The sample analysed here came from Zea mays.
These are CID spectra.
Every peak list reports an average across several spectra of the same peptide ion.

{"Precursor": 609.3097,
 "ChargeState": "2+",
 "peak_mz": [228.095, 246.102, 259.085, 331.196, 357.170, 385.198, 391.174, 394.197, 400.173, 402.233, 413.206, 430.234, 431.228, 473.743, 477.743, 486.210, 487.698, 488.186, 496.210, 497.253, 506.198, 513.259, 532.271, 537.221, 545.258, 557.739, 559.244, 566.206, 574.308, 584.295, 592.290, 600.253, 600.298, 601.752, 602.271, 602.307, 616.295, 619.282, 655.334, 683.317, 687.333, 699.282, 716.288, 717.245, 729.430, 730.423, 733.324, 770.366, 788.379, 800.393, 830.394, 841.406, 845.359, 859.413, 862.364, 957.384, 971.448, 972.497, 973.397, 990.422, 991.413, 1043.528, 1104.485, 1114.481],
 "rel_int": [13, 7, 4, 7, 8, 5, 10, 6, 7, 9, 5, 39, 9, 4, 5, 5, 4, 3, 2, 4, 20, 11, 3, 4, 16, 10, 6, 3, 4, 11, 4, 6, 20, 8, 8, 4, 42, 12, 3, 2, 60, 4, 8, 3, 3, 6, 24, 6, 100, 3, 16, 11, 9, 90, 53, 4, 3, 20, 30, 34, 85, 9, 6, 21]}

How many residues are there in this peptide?
13 residues long.

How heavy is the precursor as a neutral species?
The neutral mass is 1216.605 Da, from (m/z − 1.00728) × 2.

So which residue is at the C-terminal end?
Arginine, R.

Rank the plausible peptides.
- SSALATAADPASR: 0.99

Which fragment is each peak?
b3-H2O = 228.10; b3 = 246.10; a5 = 402.23; y4-NH3 = 413.21; b5 = 430.23; y10-H2O++ = 477.74; b6-H2O = 513.26; y5 = 545.26; a7 = 574.31; b7-H2O = 584.30; parent-H2O++ = 600.30; b7 = 602.31; y6 = 616.30; b8-H2O = 655.33; y7 = 687.33; b9-H2O = 770.37; b9 = 788.38; y9-H2O = 841.41; y9 = 859.41; y10 = 972.50